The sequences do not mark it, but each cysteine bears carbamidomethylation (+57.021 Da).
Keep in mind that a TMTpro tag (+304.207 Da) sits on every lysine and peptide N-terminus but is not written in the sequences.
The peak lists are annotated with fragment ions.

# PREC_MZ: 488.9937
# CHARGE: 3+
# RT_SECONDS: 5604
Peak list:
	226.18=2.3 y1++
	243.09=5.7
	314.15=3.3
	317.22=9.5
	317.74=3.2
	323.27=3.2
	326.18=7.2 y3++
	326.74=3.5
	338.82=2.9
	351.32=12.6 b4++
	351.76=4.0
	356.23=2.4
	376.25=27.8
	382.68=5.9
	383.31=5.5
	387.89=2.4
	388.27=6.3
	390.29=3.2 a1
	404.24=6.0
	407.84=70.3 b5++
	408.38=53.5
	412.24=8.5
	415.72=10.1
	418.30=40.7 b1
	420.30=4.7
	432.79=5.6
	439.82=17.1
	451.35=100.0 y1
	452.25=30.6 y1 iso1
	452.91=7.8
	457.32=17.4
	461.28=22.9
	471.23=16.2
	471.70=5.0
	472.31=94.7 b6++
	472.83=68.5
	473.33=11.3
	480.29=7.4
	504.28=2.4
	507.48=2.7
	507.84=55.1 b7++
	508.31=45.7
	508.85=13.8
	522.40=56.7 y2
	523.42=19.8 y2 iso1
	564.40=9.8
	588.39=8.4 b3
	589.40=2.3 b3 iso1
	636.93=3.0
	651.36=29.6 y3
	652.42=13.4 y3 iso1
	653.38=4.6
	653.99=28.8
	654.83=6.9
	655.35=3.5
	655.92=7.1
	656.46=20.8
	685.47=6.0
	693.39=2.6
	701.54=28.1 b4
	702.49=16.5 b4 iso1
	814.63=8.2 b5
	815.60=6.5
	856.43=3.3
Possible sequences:
* IVALLEAK	99%
Modifications: only the fixed ones
Precursor mass error: +1.4 ppm
Matched intensity: 54%
Bond coverage: 6 of 7
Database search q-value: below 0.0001
Observed mass: 1463.959 Da
Order not shown by the fragments: V2-A3

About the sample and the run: The sample was prepared from Streptomyces formicae. Sample conditions: material: whole-cell biomass; medium: SFM agar; time: 5 days growth. Proteolysis: trypsin. The mass spectrometer used was Orbitrap Eclipse, with CID as the fragmentation method. Low-resolution MS/MS; allow 0.5 m/z on fragment masses.